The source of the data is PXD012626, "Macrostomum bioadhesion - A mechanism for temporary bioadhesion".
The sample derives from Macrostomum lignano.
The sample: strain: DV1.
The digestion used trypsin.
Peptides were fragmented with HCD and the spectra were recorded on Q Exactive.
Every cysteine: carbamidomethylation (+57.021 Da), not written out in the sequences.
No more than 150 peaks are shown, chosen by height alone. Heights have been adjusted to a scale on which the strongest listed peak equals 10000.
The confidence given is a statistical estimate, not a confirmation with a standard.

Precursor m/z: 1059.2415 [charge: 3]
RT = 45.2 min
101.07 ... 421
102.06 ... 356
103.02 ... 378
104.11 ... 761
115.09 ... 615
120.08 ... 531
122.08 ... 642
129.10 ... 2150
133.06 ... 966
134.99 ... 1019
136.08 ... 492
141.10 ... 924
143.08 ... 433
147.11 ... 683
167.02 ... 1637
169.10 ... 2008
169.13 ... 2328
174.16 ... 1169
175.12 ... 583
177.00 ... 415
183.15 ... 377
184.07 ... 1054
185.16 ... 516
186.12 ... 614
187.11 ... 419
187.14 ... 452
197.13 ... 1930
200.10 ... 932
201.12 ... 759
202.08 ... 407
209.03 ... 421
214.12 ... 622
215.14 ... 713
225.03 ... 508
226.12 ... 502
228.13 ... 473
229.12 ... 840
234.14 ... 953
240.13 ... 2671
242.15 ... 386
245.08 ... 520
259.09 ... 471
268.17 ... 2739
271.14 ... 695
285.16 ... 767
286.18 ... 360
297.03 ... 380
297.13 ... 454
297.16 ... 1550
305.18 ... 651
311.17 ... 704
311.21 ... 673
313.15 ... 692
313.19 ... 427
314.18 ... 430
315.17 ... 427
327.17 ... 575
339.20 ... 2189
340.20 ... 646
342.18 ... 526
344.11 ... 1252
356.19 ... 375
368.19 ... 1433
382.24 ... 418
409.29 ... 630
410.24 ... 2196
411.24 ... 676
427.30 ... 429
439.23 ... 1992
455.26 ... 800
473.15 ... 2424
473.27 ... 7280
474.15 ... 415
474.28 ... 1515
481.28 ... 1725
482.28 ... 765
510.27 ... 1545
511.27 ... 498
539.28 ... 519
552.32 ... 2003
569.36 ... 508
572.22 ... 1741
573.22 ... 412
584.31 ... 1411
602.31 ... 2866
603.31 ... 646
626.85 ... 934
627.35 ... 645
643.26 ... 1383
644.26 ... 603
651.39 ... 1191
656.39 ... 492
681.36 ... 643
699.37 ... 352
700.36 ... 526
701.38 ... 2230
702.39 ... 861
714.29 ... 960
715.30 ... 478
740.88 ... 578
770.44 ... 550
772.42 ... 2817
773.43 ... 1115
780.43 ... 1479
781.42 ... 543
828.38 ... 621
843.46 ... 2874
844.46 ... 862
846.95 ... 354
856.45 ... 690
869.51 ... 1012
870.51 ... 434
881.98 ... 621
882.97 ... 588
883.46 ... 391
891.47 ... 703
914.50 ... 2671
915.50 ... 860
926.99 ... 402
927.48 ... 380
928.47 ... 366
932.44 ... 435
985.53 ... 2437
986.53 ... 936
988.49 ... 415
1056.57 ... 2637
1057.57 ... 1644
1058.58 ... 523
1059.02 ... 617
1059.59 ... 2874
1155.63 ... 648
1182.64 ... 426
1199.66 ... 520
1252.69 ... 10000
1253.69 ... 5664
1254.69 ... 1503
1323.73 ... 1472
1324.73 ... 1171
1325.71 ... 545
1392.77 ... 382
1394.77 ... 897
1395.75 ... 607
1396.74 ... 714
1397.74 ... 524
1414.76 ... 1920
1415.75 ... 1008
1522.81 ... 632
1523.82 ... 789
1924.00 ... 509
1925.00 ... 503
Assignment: VKDLLSNVGSSVGSAPAAGAAAPVAAAAAVEPAASK
Chance of being right: 0.99
Runners-up: nothing close
Modified residues: none | Matched intensity: 71% | Protein match: Large ribosomal subunit protein P1 (BOX15_Mlig018849g2, A0A267EF72) | Protein positions: 60-95 | Organism: Macrostomum lignano
Assignments:
m/z 102.06: Imm-E
m/z 115.09: internal AA-28
m/z 129.10: y_1-18
m/z 141.10: internal AP-28
m/z 143.08: internal AA
m/z 147.11: y_1
m/z 169.10: internal AP
m/z 169.13: internal PV-28
m/z 184.07: internal SN-18
m/z 186.12: internal NV-28
m/z 187.11: internal SV
m/z 197.13: internal PV
m/z 200.10: internal AAG
m/z 201.12: internal LS
m/z 202.08: internal SN
m/z 214.12: internal NV
m/z 228.13: y_5-18^2
m/z 229.12: internal DL
m/z 234.14: y_2
m/z 240.13: internal APA
m/z 242.15: internal VAA
m/z 268.17: internal APV
m/z 271.14: internal NVG
m/z 285.16: internal AAAA
m/z 297.16: internal PAAG
m/z 305.18: y_3
m/z 311.17: internal APAA
m/z 313.15: internal GSAP
m/z 313.19: internal VAAA
m/z 315.17: internal LSN
m/z 327.17: internal SAPA
m/z 339.20: internal AAPV
m/z 368.19: internal PAAGA
m/z 410.24: internal PVAAA
m/z 439.23: internal PAAGAA
m/z 455.26: y_5-18
m/z 473.27: y_5
m/z 474.28: y_5 iso1
m/z 481.28: internal PVAAAA
m/z 482.28: internal PVAAAA iso1
m/z 569.36: b_5
m/z 584.31: y_6-18
m/z 602.31: y_6
m/z 603.31: y_6 iso1
m/z 626.85: y_14^2
m/z 627.35: y_14^2 iso1
m/z 656.39: b_6
m/z 699.37: b_15-17^2
m/z 701.38: y_7
m/z 702.39: y_7 iso1
m/z 770.44: b_7
m/z 772.42: y_8
m/z 773.43: y_8 iso1
m/z 843.46: y_9
m/z 844.46: y_9 iso1
m/z 846.95: b_19-18^2
m/z 869.51: b_8
m/z 870.51: b_8 iso1
m/z 882.97: b_20-17^2
m/z 883.46: b_20-17^2 iso1
m/z 891.47: b_20^2
m/z 914.50: y_10
m/z 915.50: y_10 iso1
m/z 926.99: b_21^2
m/z 985.53: y_11
m/z 986.53: y_11 iso1
m/z 1056.57: y_12
m/z 1057.57: y_12 iso1
m/z 1058.58: y_12 iso2
m/z 1155.63: y_13
m/z 1182.64: b_12-17
m/z 1199.66: b_12
m/z 1252.69: y_14
m/z 1253.69: y_14 iso1
m/z 1254.69: y_14 iso2
m/z 1323.73: y_15
m/z 1324.73: y_15 iso1
m/z 1325.71: b_14-18
m/z 1394.77: y_16
m/z 1396.74: b_15-18
m/z 1397.74: b_15-18 iso1
m/z 1414.76: b_15
m/z 1415.75: b_15 iso1
m/z 1522.81: y_18
m/z 1523.82: y_18 iso1
m/z 1924.00: b_22
m/z 1925.00: b_22 iso1